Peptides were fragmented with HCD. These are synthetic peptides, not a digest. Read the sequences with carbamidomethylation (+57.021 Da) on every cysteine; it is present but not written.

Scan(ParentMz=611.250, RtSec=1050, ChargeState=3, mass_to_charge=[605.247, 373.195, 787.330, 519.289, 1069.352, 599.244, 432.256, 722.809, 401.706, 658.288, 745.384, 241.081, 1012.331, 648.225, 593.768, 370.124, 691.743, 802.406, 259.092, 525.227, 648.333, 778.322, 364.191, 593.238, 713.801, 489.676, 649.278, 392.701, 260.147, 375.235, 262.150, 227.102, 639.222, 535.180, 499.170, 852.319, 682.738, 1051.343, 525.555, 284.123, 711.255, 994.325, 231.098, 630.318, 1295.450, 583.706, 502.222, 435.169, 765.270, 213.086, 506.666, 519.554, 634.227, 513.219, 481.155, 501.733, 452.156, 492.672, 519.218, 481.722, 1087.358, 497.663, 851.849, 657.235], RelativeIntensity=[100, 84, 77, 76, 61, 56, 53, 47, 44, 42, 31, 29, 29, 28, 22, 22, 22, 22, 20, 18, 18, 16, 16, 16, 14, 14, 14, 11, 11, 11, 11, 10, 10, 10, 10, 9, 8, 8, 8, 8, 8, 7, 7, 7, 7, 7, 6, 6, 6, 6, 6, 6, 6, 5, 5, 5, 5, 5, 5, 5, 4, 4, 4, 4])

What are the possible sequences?
EEEEEHSCGPESGLSR
Match confidence: almost certain

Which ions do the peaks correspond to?
227.10: internal PE; 231.10: a2; 241.08: b2-18; 259.09: b2; 260.15: y5^2+; 262.15: y2; 284.12: internal GPE; 364.19: y7-18^2+; 370.12: b3-18; 373.20: y7^2+; 375.24: y3; 392.70: y8-18^2+; 401.71: y8^2+; 432.26: y4; 481.72: y9^2+; 499.17: b4-18; 506.67: b8-18^2+; 519.29: y5; 535.18: b9-18^2+; 583.71: b10-18^2+; 593.77: y11^2+; 605.25: parent-18^3+; 630.32: y6-18; 648.23: b11-18^2+; 648.33: y6; 649.28: y12-18^2+; 657.24: b11^2+; 658.29: y12^2+; 691.74: b12-18^2+; 713.80: y13-18^2+; 722.81: y13^2+; 745.38: y7; 765.27: b6-18; 778.32: y14-18^2+; 787.33: y14^2+; 802.41: y8; 851.85: y15^2+; 1012.33: b8-18; 1069.35: b9-18; 1087.36: b9; 1295.45: b11-18

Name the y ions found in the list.
y2, y3, y4, y5, y6, y7, y8, y9, y11, y12, y13, y14 and y15.

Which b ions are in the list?
b2, b9 and b11.